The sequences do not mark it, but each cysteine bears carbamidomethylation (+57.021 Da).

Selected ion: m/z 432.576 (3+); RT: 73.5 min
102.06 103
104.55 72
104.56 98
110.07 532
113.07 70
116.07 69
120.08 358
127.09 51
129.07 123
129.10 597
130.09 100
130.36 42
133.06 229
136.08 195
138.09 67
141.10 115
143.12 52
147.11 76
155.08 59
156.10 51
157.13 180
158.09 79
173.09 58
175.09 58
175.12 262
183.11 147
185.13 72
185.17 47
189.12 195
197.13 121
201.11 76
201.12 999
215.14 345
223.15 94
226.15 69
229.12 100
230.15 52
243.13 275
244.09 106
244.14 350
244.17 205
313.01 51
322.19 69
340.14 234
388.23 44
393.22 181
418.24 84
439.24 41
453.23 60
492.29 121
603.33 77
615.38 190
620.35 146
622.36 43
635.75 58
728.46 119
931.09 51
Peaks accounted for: 147.11 is y1; 244.17 is y2; 615.38 is y6; 229.12 is b2; 129.10 is y1-H2O; 130.09 is y1-NH3; 226.15 is y2-H2O; 201.12 is a2; 322.19 is HIA internal; 340.14 is AMH internal; 393.22 is HIAA internal; 453.23 is LAMH internal; 110.07 is immonium H
Peptide call: DLAMHIAATKPK
Posterior probability: 0.90
Runners-up: -
Mods: none
Formula: C57H98N16O16S
Theoretical neutral mass: 1294.7067 Da
Matched intensity: 40%
Backbone bonds with an ion: 4 of 11
Source protein: Elongation factor Ts (tsf, Q7WJ93)
Position in protein: 176-187
Order not fixed by the main ion series: D1-L2, A3-I6, A7-K10

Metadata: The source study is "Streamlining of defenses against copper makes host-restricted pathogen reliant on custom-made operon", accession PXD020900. The specimen is from Bordetella bronchiseptica. Experimental condition: material: cells; medium: Stainer-Scholte medium. Digestion: trypsin. Instrument: Q Exactive.